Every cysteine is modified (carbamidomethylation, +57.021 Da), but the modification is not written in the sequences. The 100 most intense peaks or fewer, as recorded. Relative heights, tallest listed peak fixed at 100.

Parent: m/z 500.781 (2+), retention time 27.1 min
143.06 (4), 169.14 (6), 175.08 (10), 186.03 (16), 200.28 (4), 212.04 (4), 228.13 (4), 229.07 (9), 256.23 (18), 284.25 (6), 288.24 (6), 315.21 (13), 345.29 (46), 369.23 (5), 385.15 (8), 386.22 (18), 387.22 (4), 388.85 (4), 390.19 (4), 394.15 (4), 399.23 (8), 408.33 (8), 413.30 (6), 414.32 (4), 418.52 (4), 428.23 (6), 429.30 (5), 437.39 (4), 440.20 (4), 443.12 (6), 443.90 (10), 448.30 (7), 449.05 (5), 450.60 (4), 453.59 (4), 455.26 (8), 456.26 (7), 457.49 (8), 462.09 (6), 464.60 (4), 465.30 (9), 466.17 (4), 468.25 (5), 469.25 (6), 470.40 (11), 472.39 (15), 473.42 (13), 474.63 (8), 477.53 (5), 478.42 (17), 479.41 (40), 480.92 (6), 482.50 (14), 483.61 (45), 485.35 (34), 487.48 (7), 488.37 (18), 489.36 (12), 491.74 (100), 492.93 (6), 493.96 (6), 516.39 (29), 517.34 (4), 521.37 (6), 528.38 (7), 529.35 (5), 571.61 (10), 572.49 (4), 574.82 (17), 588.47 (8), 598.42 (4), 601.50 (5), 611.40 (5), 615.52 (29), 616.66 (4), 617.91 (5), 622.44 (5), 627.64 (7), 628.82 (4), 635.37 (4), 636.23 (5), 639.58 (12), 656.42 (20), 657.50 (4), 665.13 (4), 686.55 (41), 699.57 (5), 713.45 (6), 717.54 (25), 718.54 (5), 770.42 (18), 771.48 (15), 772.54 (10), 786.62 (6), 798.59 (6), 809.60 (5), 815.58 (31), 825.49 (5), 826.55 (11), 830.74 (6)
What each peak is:
175.08: y1
288.24: y2
345.29: y3
516.39: y4
615.52: y5
686.55: y6
815.58: y7
443.90: y8^2
186.03: b2
315.21: b3
386.22: b4
485.35: b5
656.42: b6
713.45: b7
826.55: b8
598.42: y5-17
169.14: b2-17
369.23: b4-17
468.25: b5-17
491.74: parent-18^2
387.22: b4 iso1
517.34: y4 iso1
616.66: y5 iso1
657.50: b6 iso1
Sequence: NAEAVK(carb)GLR (90%)
Modified residues: carbamylation on K6
Molecular formula: C41H73N15O14
Theoretical neutral mass: 999.5461 Da
Explained intensity: 42%
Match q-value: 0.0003
Order taken from the database: none

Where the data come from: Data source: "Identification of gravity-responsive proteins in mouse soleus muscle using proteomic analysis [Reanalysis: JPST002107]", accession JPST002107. The sample comes from Mus musculus. The sample: strain: C57BL/6J; material: soleus muscle; treatment: hindlimb unloading. Proteolysis: trypsin. Tandem mass spectra were obtained on LTQ Orbitrap Elite. Low-resolution MS/MS; allow 0.5 m/z on fragment masses.